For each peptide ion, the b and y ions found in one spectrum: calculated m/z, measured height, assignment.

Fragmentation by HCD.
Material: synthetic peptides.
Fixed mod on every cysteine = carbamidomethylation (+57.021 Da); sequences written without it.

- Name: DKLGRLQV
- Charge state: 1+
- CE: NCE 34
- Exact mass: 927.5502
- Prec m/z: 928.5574
mass  rel. int.  Ion
244.129  5  b(2)
246.145  2  y(2)
357.213  7  b(3)
359.229  2  y(3)
414.235  2  b(4)
515.330  2  y(4)
570.336  20  b(5)
572.352  5  y(5)
683.420  6  b(6)
685.436  4  y(6)
811.478  8  b(7)
813.531  100  y(7)
END

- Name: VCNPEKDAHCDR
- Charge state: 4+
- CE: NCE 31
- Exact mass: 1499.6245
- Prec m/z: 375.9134
mass  rel. int.  Ion
175.119  84  y(1)
260.106  12  b(2)
290.146  10  y(2)
294.121  53  y(4) 2+
329.640  54  y(5) 2+
376.501  27  y(9) 3+
387.153  11  y(6) 2+
450.177  83  y(3)
451.201  53  y(7) 2+
515.722  26  y(8) 2+
564.249  100  y(9) 2+
587.235  59  y(4)
658.273  62  y(5)
773.299  96  y(6)
901.394  51  y(7)
1030.437  14  y(8)
END

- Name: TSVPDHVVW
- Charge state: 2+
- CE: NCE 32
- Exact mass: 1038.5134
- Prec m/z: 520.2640
mass  rel. int.  Ion
189.087  79  b(2)
205.097  55  y(1)
288.155  4  b(3)
304.166  18  y(2)
319.151  4  b(6) 2+
368.685  3  b(7) 2+
376.690  12  y(6) 2+
426.224  3  y(7) 2+
540.293  14  y(4)
637.294  17  b(6)
655.320  4  y(5)
736.362  21  b(7)
752.373  100  y(6)
835.431  19  b(8)
851.441  22  y(7)
END